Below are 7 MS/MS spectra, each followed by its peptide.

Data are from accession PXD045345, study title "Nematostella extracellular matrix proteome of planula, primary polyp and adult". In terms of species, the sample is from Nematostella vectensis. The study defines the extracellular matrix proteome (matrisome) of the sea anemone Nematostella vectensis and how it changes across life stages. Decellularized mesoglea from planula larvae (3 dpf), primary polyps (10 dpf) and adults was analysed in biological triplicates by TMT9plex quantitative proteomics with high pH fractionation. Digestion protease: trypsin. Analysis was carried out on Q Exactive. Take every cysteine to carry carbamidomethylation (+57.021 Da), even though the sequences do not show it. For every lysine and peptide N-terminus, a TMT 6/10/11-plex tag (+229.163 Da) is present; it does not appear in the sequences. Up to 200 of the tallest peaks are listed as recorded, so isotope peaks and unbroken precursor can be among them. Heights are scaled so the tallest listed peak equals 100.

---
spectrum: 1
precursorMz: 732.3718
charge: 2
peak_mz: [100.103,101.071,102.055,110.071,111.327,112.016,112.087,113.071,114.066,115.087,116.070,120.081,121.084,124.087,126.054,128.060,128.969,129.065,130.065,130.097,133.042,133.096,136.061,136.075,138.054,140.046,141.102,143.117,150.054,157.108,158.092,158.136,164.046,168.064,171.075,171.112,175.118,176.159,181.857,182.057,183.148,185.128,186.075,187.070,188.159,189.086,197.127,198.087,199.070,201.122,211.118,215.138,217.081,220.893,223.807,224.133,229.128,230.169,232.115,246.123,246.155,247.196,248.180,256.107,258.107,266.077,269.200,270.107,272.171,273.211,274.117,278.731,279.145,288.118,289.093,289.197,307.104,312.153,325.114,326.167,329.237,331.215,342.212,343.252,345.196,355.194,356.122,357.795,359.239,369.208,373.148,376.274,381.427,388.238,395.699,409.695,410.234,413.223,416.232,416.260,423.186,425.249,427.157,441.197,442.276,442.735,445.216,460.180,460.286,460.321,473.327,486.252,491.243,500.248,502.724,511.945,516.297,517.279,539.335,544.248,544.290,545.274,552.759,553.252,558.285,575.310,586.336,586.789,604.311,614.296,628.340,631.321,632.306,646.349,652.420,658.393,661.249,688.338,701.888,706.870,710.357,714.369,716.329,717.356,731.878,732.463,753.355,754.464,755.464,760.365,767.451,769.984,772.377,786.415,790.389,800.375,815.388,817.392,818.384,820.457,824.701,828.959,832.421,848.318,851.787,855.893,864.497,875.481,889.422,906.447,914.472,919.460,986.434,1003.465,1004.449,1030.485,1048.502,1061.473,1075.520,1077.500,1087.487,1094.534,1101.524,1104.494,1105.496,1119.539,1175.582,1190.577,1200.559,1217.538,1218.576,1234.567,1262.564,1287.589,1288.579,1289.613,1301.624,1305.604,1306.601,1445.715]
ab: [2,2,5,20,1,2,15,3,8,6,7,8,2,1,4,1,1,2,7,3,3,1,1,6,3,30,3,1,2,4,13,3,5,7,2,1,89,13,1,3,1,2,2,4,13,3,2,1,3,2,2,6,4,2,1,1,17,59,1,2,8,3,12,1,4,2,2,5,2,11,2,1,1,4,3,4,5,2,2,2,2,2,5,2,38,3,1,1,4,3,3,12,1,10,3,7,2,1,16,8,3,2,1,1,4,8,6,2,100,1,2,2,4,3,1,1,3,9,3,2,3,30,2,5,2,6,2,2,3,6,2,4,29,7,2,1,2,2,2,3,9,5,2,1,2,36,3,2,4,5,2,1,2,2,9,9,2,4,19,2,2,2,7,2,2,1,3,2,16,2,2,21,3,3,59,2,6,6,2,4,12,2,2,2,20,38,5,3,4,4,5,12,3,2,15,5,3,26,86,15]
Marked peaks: 112.087 [immonium R-NH3], 157.108 [y1-H2O], 158.092 [y1-NH3], 175.118 [y1], 185.128 [internal LA], 187.070 [internal AD], 189.086 [internal Q(deam)S-CO], 197.127 [internal TL-H2O], 199.070 [internal Q(deam)S-H2O], 215.138 [internal TL], 217.081 [internal Q(deam)S], 229.128 [y2-NH3], 230.169 [tag ion], 246.123 [internal SW-CO], 246.155 [y2], 256.107 [internal SW-H2O], 270.107 [internal AQ(deam)S-H2O], 274.117 [internal SW], 288.118 [internal AQ(deam)S], 342.212 [y3-NH3], 345.196 [b1], 359.239 [y3], 373.148 [internal WAD], 388.238 [a2], 416.232 [b2], 442.276 [y4-H2O], 460.180 [internal SWAD], 460.286 [y4], 517.279 [a3], 545.274 [b3], 558.285 [y5-NH3], 575.310 [y5], 604.311 [a4], 614.296 [b4-H2O], 628.340 [y6-H2O], 632.306 [b4], 646.349 [y6], 790.389 [a5], 800.375 [b5-H2O], 818.384 [b5], 832.421 [y7], 889.422 [b6], 919.460 [y8], 986.434 [b7-H2O], 1004.449 [b7], 1030.485 [y9-H2O], 1048.502 [y9], 1077.500 [a8], 1087.487 [b8-H2O], 1101.524 [y10-H2O], 1105.496 [b8], 1119.539 [y10], 1190.577 [a9], 1200.559 [b9-H2O], 1218.576 [b9], 1289.613 [b10]
Sequences that fit:
1. DAQ(deam)SWADTLAR [99%]
Precursor error: +2.4 ppm; Precursor neutral mass: 1462.729 Da

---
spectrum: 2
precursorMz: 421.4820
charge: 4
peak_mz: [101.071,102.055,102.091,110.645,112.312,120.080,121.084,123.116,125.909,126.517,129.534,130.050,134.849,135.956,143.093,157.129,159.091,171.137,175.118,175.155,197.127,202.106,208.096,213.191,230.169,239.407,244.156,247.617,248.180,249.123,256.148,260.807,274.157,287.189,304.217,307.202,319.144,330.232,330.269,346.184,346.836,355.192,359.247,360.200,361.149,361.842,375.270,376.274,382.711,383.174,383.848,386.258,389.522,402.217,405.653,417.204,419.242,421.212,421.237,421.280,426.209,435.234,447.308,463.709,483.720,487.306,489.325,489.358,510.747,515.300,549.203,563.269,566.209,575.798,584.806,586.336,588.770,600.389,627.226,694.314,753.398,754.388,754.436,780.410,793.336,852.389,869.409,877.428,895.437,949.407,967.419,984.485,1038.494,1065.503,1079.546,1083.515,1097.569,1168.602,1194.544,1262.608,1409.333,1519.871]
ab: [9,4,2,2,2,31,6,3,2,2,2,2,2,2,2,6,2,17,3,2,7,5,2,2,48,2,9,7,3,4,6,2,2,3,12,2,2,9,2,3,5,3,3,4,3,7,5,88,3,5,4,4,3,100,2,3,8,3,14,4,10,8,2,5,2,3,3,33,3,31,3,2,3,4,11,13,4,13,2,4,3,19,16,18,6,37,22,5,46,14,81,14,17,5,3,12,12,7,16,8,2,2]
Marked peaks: 101.071 [immonium Q], 230.169 [tag ion], 287.189 [b1], 359.247 [y1-NH3], 376.274 [y1], 402.217 [b2], 487.306 [a3], 489.358 [y2], 515.300 [b3], 575.798 [y8-H2O^2+], 584.806 [y8^2+], 586.336 [b4], 600.389 [y3-NH3], 852.389 [b6], 949.407 [b7-H2O], 967.419 [b7], 984.485 [y6], 1097.569 [y7], 1168.602 [y8], 1194.544 [b9]
Sequences that fit:
1. GDIALDDVQLK with a calcium ion in place of two protons (+37.947 Da); the site is not settled [90%]
From protein: Uncharacterized protein (NEMVEDRAFT_v1g198667, A7RL30); Precursor neutral mass: 1681.899 Da

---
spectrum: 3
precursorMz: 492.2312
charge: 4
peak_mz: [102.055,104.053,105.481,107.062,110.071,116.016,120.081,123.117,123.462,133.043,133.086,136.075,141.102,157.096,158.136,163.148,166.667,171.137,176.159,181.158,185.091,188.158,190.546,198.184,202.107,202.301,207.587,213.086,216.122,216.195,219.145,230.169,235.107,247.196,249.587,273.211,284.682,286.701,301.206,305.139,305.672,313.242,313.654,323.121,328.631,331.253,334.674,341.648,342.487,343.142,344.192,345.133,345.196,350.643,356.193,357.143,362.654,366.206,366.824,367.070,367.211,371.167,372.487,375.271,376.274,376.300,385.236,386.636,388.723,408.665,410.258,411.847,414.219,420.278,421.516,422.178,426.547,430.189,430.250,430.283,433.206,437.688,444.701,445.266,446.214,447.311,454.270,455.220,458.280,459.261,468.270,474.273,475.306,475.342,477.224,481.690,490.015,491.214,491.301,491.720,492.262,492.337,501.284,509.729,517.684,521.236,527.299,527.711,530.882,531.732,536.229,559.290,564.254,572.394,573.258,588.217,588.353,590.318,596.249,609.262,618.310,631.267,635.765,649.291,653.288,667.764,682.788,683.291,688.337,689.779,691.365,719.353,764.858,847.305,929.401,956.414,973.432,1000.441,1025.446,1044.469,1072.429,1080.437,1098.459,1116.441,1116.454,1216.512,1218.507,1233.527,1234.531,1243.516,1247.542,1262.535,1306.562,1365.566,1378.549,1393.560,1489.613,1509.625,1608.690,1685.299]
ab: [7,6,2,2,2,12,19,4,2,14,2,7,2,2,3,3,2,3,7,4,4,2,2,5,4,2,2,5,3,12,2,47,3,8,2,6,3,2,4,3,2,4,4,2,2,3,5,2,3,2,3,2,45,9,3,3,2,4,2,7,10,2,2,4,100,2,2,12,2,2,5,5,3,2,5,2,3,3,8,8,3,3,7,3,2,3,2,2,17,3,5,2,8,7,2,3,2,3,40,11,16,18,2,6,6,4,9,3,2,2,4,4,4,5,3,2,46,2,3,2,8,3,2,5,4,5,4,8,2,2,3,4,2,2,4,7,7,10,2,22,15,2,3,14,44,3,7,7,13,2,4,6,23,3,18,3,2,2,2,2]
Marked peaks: 104.053 [immonium M], 120.081 [immonium F], 133.043 [immonium C(cam)], 230.169 [tag ion], 345.196 [b1], 362.654 [y4-NH3^2+], 371.167 [y4^2+], 376.274 [y1], 430.283 [a2], 444.701 [y5^2+], 458.280 [b2], 474.273 [y2-NH3], 588.353 [y3], 590.318 [a3], 618.310 [b3], 691.365 [a4], 719.353 [b4], 1247.542 [y8], 1378.549 [b9]
Sequences that fit:
1. DLCTMIDFDPDK plus a calcium ion in place of two protons (+37.947 Da), site not determined [90%]
Precursor neutral mass: 1964.896 Da

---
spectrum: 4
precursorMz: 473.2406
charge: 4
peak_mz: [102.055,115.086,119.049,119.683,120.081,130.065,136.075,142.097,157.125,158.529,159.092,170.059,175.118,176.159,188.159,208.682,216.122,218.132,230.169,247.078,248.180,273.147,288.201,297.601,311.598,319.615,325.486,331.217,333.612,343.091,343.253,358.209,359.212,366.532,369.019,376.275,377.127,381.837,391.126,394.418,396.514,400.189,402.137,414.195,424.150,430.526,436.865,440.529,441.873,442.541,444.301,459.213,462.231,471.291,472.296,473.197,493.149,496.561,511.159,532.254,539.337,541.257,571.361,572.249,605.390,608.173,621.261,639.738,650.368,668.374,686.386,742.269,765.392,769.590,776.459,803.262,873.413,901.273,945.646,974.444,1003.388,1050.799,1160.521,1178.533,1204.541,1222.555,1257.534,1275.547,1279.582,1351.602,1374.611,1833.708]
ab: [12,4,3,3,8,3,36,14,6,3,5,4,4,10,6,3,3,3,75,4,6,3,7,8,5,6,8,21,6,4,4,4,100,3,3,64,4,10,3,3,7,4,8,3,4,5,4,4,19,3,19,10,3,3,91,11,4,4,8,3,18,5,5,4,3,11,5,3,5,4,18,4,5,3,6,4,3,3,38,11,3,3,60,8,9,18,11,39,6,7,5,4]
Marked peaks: 102.055 [immonium E], 136.075 [immonium Y], 159.092 [immonium W], 230.169 [tag ion], 331.217 [a1], 359.212 [b1], 376.275 [y1], 444.301 [a2], 459.213 [y5^2+], 539.337 [y2], 571.361 [b3], 668.374 [b4-H2O], 686.386 [b4], 1204.541 [y7], 1351.602 [b9]
Sequences that fit:
1. ELVDWTPNEYK and a calcium ion in place of two protons (+37.947 Da), position not fixed by the fragments [90%]
From protein: nucleoside-diphosphate kinase (NEMVEDRAFT_v1g115087, A7SE67); Precursor neutral mass: 1888.933 Da

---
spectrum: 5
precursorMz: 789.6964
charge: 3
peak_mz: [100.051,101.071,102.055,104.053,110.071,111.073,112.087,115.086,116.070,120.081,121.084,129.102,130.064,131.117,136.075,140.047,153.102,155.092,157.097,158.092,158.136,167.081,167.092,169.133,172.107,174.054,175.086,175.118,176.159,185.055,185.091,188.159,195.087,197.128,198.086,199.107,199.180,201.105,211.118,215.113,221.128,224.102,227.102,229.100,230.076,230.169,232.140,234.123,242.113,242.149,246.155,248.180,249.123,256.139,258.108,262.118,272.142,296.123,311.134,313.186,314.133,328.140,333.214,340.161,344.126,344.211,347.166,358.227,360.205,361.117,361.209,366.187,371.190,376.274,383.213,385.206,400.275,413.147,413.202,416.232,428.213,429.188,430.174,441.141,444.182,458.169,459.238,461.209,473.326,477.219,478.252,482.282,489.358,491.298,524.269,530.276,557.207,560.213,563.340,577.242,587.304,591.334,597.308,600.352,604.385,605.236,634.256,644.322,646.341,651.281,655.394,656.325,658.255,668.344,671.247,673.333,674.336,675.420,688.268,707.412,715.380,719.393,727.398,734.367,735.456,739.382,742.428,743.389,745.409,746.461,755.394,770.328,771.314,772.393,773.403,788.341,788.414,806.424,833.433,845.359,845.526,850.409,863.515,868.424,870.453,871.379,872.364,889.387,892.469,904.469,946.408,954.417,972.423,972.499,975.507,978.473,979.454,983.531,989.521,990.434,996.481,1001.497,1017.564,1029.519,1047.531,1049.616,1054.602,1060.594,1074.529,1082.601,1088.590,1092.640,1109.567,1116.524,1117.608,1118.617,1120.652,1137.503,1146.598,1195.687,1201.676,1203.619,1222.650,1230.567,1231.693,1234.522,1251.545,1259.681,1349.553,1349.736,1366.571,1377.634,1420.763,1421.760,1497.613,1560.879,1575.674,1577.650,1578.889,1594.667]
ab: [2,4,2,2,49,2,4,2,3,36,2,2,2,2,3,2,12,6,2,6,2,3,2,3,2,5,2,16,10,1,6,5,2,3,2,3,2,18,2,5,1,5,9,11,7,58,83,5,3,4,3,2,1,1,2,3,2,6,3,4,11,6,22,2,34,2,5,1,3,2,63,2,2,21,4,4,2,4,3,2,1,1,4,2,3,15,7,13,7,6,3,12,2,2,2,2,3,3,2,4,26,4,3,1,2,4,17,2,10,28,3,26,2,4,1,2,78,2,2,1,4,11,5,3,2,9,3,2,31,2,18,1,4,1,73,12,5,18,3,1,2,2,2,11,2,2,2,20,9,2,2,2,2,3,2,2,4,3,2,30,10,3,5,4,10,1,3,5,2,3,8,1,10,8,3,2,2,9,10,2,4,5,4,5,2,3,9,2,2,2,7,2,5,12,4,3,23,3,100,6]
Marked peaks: 102.055 [immonium E], 104.053 [immonium M], 110.071 [immonium H], 111.073 [immonium H 13C], 112.087 [immonium R-NH3], 120.081 [immonium F], 121.084 [immonium F 13C], 158.092 [y1-NH3], 169.133 [internal VP-CO], 175.118 [y1], 197.128 [internal VP], 199.107 [internal PE-CO], 201.105 [internal PM-CO], 215.113 [y2-NH3], 221.128 [internal FT-CO], 227.102 [internal PE], 229.100 [internal PM], 230.076 [internal DN], 230.169 [tag ion], 232.140 [y2], 234.123 [internal NF-CO], 249.123 [internal FT], 262.118 [internal NF], 296.123 [internal PES-H2O], 314.133 [internal PES], 328.140 [internal HW(kyn)], 333.214 [a1], 340.161 [internal TTH], 344.126 [internal PMD], 347.166 [y3], 361.117 [internal MDN], 361.209 [b1], 413.202 [internal PESV], 429.188 [internal THW(kyn)], 444.182 [y4-NH3], 458.169 [internal PMDN], 461.209 [y4], 557.207 [internal HW(kyn)ND], 587.304 [b3], 605.236 [internal PMDNF], 634.256 [y5-NH3], 646.341 [a4], 651.281 [y5], 656.325 [b4-H2O], 674.336 [b4], 745.409 [a5], 755.394 [b5-H2O], 770.328 [y6-H2O], 771.314 [y6-NH3], 773.403 [b5], 870.453 [b6], 871.379 [y7-H2O], 872.364 [y7-NH3], 889.387 [y7], 946.408 [y16-H2O^2+], 972.423 [y8-H2O], 990.434 [y8], 1001.497 [b7], 1116.524 [b8], 1137.503 [y9], 1230.567 [b9], 1234.522 [y10-NH3], 1251.545 [y10], 1349.553 [y11-NH3], 1366.571 [y11], 1377.634 [b10], 1497.613 [y12], 1577.650 [y13-NH3], 1594.667 [y13]
Sequences that fit:
1. MPESVPMDNFTTHW(kyn)NDGR [90%]
Precursor error: +2.2 ppm; From protein: Calponin-homology (CH) domain-containing protein (NEMVEDRAFT_v1g239614, A7RNL3); Precursor neutral mass: 2366.067 Da

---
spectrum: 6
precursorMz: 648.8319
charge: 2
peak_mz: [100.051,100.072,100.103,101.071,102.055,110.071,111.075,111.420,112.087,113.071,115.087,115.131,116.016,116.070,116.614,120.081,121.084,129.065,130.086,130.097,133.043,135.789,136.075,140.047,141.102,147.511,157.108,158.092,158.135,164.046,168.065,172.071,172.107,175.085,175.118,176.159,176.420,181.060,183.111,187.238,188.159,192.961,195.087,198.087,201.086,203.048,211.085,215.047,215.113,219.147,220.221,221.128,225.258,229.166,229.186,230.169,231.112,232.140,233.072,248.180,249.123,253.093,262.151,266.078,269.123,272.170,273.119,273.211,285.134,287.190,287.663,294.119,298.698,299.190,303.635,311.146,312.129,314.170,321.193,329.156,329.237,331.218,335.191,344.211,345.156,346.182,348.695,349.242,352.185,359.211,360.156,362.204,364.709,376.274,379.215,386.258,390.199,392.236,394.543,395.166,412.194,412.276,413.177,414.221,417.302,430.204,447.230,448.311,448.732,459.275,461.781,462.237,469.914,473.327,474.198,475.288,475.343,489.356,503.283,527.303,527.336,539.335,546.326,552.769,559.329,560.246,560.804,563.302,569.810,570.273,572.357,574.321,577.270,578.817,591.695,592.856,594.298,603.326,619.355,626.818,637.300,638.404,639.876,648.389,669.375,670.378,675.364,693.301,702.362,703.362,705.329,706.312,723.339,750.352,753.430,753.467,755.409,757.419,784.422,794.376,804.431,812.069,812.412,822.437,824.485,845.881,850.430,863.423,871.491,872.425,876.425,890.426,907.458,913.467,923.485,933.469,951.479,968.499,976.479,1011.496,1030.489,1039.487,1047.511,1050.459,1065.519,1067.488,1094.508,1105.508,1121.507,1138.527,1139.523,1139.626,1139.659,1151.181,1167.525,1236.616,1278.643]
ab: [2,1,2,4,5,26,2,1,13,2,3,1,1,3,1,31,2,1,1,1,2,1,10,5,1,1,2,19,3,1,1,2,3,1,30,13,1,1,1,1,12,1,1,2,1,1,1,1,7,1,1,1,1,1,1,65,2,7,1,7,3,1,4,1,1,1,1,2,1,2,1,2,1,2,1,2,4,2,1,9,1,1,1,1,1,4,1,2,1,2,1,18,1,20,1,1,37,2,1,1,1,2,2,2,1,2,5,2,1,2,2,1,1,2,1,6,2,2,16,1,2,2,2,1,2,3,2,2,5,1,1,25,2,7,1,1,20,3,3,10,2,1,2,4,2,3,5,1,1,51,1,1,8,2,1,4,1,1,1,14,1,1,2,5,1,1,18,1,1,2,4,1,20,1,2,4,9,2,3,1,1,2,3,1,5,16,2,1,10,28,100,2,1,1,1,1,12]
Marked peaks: 102.055 [immonium E], 112.087 [immonium R-NH3], 120.081 [immonium F], 121.084 [immonium F 13C], 133.043 [immonium C(cam)], 157.108 [y1-H2O], 158.092 [y1-NH3], 172.071 [internal NG], 175.118 [y1], 201.086 [internal AE], 215.113 [y2-NH3], 221.128 [internal FT-CO], 230.169 [tag ion], 231.112 [internal FT-H2O], 232.140 [y2], 249.123 [internal FT], 273.119 [internal TNG], 314.170 [internal LAE], 329.156 [y3-NH3], 346.182 [y3], 362.204 [a1], 390.199 [b1], 430.204 [y4-NH3], 447.230 [y4], 475.288 [a2], 503.283 [b2], 546.326 [a3], 574.321 [b3], 577.270 [y5-NH3], 594.298 [y5], 675.364 [a4], 703.362 [b4], 705.329 [y6-H2O], 706.312 [y6-NH3], 723.339 [y6], 794.376 [y7], 822.437 [a5], 850.430 [b5], 890.426 [y8-NH3], 907.458 [y8], 923.485 [a6], 933.469 [b6-H2O], 951.479 [b6], 1047.511 [b7-H2O], 1065.519 [b7], 1105.508 [b8-NH3]
Sequences that fit:
1. CLAEFTNGR [99%]
Precursor error: -0.2 ppm; From protein: Actin-related protein 2/3 complex subunit (NEMVEDRAFT_v1g236117, A7SZA7); Precursor neutral mass: 1295.649 Da

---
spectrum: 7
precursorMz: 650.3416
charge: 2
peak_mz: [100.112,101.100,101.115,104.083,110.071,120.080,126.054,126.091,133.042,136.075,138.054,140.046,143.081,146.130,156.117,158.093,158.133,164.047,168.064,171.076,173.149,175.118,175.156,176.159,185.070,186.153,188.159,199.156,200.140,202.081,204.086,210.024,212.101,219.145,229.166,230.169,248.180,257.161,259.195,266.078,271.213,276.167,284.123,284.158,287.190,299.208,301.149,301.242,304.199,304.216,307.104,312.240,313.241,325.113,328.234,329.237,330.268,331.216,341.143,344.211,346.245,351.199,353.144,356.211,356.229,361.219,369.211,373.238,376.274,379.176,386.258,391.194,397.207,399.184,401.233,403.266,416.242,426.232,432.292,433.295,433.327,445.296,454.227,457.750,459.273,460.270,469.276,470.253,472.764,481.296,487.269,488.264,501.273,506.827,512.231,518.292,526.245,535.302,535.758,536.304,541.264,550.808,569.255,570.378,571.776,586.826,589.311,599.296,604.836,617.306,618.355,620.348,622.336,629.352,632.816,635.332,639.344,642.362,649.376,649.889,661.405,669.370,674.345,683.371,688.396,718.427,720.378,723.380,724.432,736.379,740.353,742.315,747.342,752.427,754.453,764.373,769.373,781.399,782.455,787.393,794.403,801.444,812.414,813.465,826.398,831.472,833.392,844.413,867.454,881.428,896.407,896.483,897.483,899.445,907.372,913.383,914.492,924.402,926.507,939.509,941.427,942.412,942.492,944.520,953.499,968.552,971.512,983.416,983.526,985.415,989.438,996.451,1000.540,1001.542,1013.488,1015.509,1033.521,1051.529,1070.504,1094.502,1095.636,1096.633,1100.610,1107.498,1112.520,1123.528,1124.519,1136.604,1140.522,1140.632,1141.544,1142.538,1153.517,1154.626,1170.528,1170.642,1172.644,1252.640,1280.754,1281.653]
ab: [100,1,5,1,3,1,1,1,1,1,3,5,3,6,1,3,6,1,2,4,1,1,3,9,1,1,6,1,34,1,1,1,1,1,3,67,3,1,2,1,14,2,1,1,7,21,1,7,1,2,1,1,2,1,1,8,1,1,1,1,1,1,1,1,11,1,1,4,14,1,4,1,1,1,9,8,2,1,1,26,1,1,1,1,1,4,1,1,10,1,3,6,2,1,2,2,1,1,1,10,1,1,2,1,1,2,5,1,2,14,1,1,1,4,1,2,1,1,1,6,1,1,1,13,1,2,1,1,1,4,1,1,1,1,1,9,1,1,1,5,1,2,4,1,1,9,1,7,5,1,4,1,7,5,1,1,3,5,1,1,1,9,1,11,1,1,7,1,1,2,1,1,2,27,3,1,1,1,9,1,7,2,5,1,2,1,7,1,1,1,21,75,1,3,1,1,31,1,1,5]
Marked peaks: 120.080 [immonium F], 133.042 [immonium C(cam)], 230.169 [tag ion], 259.195 [a1], 287.190 [b1], 373.238 [a2], 376.274 [y1], 401.233 [b2], 460.270 [a3], 470.253 [b3-H2O], 488.264 [b3], 518.292 [y2-H2O], 536.304 [y2], 589.311 [a4], 599.296 [b4-H2O], 617.306 [b4], 683.371 [y3], 736.379 [a5], 747.342 [b5-NH3], 764.373 [b5], 794.403 [y4-H2O], 812.414 [y4], 881.428 [y5-H2O], 896.407 [a6], 899.445 [y5], 907.372 [b6-NH3], 924.402 [b6], 1013.488 [y6]
Sequences that fit:
1. GNSEFCK [85%]
Precursor error: -0.6 ppm; From protein: Chitin-binding type-2 domain-containing protein (NEMVEDRAFT_v1g180912, A7RQV4); Precursor neutral mass: 1298.669 Da